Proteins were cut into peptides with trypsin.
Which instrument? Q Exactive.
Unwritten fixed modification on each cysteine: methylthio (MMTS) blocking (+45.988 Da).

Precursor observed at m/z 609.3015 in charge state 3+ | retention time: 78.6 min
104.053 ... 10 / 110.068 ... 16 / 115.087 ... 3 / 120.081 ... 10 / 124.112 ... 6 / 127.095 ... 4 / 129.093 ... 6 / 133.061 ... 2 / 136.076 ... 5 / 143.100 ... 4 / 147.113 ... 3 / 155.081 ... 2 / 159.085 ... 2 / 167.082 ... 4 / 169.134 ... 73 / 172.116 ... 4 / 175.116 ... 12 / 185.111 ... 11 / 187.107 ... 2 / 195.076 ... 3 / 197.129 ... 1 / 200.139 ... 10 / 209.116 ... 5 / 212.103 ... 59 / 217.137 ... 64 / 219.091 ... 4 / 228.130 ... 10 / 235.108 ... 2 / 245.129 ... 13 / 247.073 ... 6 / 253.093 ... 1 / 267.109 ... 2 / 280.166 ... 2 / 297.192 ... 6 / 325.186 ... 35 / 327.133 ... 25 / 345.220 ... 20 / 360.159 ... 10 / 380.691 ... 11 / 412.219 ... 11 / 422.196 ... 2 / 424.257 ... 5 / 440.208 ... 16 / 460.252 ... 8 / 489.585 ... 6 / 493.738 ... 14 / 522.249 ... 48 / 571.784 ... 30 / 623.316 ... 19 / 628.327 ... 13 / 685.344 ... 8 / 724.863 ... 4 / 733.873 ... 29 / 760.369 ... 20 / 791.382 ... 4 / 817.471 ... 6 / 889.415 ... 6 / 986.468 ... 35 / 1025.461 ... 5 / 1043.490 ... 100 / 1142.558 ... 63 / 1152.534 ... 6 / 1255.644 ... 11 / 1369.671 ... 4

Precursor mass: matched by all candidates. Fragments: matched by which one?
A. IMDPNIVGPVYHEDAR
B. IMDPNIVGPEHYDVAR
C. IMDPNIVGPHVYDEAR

Choice B (IMDPNIVGPEHYDVAR). Match counts for b and y ions: 16 for A, 18 for B and 16 for C.

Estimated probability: 99%
Peak identities: 1043.490: y9; 217.137: a2; 1142.558: y10; 212.103: internal PN; 522.249: y9 2+; 325.186: internal PNI; 986.468: y8; 571.784: y10 2+; 733.873: y13 2+; 327.133: internal DPN; 760.369: y6; 623.316: y5; 493.738: y8 2+; 245.129: b2; 628.327: y11 2+; 1255.644: y11; 380.691: y6 2+; 360.159: b3; 104.053: immonium M; 460.252: y4; 685.344: y12 2+; 489.585: y13 3+; 247.073: internal MD; 889.415: y7; 424.257: internal PNIV; 136.076: immonium Y; 791.382: y14 2+; 724.863: y13-H2O 2+; 155.081: internal GP; 267.109: internal EH